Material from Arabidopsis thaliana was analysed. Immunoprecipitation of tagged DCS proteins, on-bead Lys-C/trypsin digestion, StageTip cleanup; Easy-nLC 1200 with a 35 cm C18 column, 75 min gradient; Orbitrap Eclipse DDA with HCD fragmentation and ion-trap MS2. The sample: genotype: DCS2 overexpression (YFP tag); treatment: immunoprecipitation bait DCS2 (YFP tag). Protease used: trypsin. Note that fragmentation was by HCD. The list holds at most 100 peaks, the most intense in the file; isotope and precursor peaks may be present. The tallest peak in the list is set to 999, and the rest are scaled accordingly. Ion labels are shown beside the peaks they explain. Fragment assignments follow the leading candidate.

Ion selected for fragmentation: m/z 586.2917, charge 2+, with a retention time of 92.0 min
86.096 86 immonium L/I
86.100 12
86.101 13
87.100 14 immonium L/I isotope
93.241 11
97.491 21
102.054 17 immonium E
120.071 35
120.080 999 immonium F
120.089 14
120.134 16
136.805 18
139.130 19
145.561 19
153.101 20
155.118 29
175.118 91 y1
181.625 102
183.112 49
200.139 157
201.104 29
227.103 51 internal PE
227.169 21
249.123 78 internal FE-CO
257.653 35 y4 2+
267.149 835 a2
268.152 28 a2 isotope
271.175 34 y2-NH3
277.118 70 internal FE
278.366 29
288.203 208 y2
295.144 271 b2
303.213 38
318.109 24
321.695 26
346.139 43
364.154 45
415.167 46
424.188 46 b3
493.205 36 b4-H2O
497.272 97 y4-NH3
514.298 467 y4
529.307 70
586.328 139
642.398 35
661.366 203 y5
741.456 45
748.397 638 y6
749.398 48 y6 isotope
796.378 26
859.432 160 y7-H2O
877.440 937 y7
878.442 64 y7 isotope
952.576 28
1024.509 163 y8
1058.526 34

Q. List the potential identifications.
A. FFESFPELR
Confidence: 0.99